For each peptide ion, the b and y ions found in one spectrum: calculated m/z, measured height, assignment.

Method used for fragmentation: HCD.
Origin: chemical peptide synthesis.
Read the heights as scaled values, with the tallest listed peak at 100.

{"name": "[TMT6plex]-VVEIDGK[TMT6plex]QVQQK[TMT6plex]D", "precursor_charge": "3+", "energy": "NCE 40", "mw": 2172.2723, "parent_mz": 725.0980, "m_z": [694.917,785.461,557.350,664.403,491.303,747.420,619.361,670.434,846.488,600.374,713.937,974.547,777.966,808.972,842.482,752.430,841.996,134.045], "height": [100.0,79.3,75.9,34.5,31.0,31.0,29.3,24.1,19.0,17.2,17.2,13.8,12.1,12.1,12.1,8.6,8.6,3.4], "label": ["y8++","b5","b3","b8++","y2","y4","y3","b4","y5","b7++","b9++","y6","b10++","y10++","b6","y9++","b11++","y1"]}

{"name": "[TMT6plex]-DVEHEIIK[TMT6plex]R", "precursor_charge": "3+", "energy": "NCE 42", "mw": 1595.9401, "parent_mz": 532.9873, "m_z": [573.308,175.119,355.687,420.208,345.197,626.882,379.776,512.827,711.922,839.410,444.266,710.367,577.348,476.750,887.588,758.545,952.494,645.461,1024.646,1065.578,266.692,323.234], "height": [100.0,71.2,69.7,63.6,47.0,43.9,40.9,40.9,21.2,21.2,19.7,19.7,13.6,9.1,9.1,7.6,7.6,6.1,4.5,4.5,3.0,3.0], "label": ["b3","y1","b4++","b5++","b1","y8++","y4++","y6++","b8++","b5","b2","b4","y7++","b6++","y5","y4","b6","y3","y6","b7","y2++","y3++"]}

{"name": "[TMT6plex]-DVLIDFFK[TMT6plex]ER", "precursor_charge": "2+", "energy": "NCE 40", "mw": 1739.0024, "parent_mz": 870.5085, "m_z": [345.197,955.556,444.266,557.350,785.461,175.119,1070.583,1395.820,1183.667,1296.751,478.282,670.434,1565.898,932.529,698.414,808.488,661.419,783.453,1079.597,304.162,718.931,535.795,648.879,1436.855,592.337], "height": [100.0,81.0,57.0,50.0,50.0,29.0,22.0,22.0,19.0,18.0,16.0,14.0,11.0,10.0,9.0,8.0,6.0,6.0,6.0,4.0,4.0,2.0,2.0,2.0,1.0], "label": ["b1","y5","b2","b3","b5","y1","y6","y9","y7","y8","y5++","b4","b9","b6","y9++","y4","y3","b9++","b7","y2","b8++","y6++","y8++","b8","y7++"]}

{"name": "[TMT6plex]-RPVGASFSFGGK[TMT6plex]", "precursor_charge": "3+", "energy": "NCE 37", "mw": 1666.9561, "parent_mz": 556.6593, "m_z": [490.319,637.387,516.295,724.419,433.297,399.245,472.779,376.276,797.483,1031.583,589.830,386.271,618.340,871.488,944.552,319.197,355.729,710.451,193.639,320.211,646.851,958.520,1282.699,217.152,582.393,1178.652,1235.673,1292.695], "height": [100.0,36.0,34.0,31.0,26.0,19.0,19.0,14.0,11.0,10.0,9.0,8.0,6.0,5.0,5.0,4.0,4.0,3.0,2.0,2.0,2.0,2.0,2.0,1.0,1.0,1.0,1.0,1.0], "label": ["y3","y4","b8++","y5","y2","b6++","b7++","y1","b6","b8","b9++","b1","b10++","y6","b7","y4++","b5++","b5","b1++","b4++","b11++","y7","y11","y2++","b3","b9","b10","b11"]}

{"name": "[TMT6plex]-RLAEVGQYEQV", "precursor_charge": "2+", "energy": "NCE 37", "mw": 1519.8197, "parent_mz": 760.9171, "m_z": [492.295,638.348,573.827,983.584,702.378,699.435,1275.689,855.525,246.145,428.266,386.271,798.503,1146.647,399.755,118.086,570.393,499.355,375.187,538.251], "height": [100.0,96.0,46.0,42.0,33.0,29.0,23.0,20.0,14.0,13.0,12.0,10.0,10.0,6.0,5.0,5.0,4.0,2.0,2.0], "label": ["b7++","b9++","b8++","b7","b10++","b4","b9","b6","y2","b6++","b1","b5","b8","b5++","y1","b3","b2","y3","y4"]}

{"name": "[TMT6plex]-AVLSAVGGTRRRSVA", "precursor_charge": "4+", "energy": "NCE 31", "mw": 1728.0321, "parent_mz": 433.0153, "m_z": [433.268,400.276,480.278,608.847,529.812,565.331,513.360,406.234,671.429,301.207,353.544,377.223,600.392,571.348,443.928,665.389,451.768], "height": [100.0,32.0,23.0,23.0,18.0,16.0,14.0,10.0,8.0,6.0,6.0,5.0,5.0,4.0,2.0,2.0,1.0], "label": ["b11+++","b2","y9++","y12++","y10++","y11++","b3","y12+++","b5","b1","y10+++","y11+++","b4","b10++","y13+++","y13++","y8++"]}

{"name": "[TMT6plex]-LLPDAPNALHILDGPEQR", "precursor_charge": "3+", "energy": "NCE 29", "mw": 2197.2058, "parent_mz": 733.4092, "m_z": [586.294,814.405,636.369,1134.672,739.455,927.489,1064.548,668.418,806.967,1021.588,532.778,692.911,701.321,765.905,928.487,456.338,303.178,343.254,749.453,175.119,950.551,730.386,835.477,871.945,948.525,1177.632,529.273,589.320,1248.670,1362.712,823.418], "height": [100.0,85.0,84.0,68.0,66.0,65.0,54.0,52.0,44.0,43.0,40.0,38.0,31.0,31.0,30.0,28.0,20.0,18.0,16.0,12.0,10.0,9.0,9.0,9.0,9.0,9.0,7.0,7.0,4.0,4.0,2.0], "label": ["y5","y7","b10++","b9","b5","y8","y9","b4","b13++","b8","y9++","b11++","y6","y14++","y17++","b2","y2","b1","b12++","y1","b7","y13++","b14++","y16++","b16++","y10","y4","y10++","y11","y12","y15++"]}

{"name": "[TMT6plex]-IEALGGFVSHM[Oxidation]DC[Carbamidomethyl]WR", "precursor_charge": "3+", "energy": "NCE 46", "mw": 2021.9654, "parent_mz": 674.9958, "m_z": [543.334,472.297,770.461,521.229,713.440,175.119,343.254,656.418,636.256,917.529,361.198,504.195,1016.598,783.291,1103.630], "height": [100.0,82.0,73.0,48.0,42.0,32.0,32.0,31.0,18.0,14.0,10.0,8.0,3.0,2.0,1.0], "label": ["b3","b2","b6","y3","b5","y1","b1","b4","y4","b7","y2","y7++","b8","y5","b9"]}

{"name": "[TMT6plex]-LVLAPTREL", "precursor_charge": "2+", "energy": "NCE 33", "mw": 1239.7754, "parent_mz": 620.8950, "m_z": [626.444,343.254,490.826,442.323,898.536,799.467,555.407,686.383,615.346,555.348,824.544,417.246,261.145,132.102,518.293,723.497], "height": [100.0,82.0,58.0,55.0,50.0,41.0,39.0,34.0,32.0,19.0,8.0,4.0,3.0,2.0,2.0,1.0], "label": ["b4","b1","b7++","b2","y8","y7","b3","y6","y5","b8++","b6","y3","y2","y1","y4","b5"]}